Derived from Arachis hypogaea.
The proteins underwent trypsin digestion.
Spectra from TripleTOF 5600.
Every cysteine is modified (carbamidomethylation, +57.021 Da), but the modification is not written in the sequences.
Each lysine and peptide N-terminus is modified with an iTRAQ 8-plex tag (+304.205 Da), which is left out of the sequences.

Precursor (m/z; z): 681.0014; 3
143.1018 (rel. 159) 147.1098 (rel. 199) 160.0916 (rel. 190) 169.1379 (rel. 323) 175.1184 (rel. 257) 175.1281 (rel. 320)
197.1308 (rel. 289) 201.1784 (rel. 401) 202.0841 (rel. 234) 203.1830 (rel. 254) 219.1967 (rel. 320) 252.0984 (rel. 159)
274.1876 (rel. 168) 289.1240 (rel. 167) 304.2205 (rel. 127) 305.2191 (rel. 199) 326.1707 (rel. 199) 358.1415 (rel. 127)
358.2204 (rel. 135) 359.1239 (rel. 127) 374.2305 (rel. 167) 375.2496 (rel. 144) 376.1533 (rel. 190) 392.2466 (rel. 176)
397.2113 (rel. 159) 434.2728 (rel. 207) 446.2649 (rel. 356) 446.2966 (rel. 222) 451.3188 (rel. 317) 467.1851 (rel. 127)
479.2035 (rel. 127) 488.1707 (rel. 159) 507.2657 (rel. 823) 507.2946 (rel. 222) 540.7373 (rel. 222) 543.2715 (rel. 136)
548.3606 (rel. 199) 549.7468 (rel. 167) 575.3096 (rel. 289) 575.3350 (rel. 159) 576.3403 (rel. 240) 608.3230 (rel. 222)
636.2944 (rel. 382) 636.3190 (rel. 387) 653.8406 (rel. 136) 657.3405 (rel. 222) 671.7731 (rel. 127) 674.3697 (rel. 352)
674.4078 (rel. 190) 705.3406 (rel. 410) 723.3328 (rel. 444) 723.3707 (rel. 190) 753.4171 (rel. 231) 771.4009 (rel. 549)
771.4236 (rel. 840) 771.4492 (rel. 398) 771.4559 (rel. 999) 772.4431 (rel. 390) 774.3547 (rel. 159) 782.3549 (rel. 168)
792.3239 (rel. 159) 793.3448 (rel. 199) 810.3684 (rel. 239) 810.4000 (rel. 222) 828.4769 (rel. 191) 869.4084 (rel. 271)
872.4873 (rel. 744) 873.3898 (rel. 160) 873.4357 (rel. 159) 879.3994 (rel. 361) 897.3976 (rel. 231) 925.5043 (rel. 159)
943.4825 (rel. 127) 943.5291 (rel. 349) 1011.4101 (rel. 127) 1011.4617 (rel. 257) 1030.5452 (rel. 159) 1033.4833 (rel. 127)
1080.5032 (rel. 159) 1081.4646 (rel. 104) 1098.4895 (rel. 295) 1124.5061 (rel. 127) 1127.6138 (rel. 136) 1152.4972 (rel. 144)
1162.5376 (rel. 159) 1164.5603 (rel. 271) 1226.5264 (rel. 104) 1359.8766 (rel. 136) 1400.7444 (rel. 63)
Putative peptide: SDESSSNSATPVEASIR (confident, 99%)
Theoretical neutral mass: 2039.9914 Da | Error: -4.4 ppm | Bonds covered: 14 of 16 | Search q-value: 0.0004 | Source protein: Uncharacterized protein (Ahy_A09g042160, A0A445BF05) | Taxon: Arachis hypogaea | Precursor neutral mass: 2039.982 Da
Peak assignments: 175.1184 y1 | 326.1707 int PVE | 392.2466 b1 | 446.2649 y4 | 507.2657 b2 | 575.3096 y5 | 608.3230 a3 | 636.3190 b3 | 657.3405 y6-NH3 | 674.3697 y6 | 705.3406 b4-H2O | 723.3328 b4 | 753.4171 y7-H2O | 771.4236 y7 | 810.3684 b5 | 869.4084 a6 | 872.4873 y8 | 879.3994 b6-H2O | 897.3976 b6 | 925.5043 y9-H2O | 943.5291 y9 | 1011.4617 b7 | 1030.5452 y10 | 1081.4646 b8-NH3 | 1098.4895 b8 | 1152.4972 b9-NH3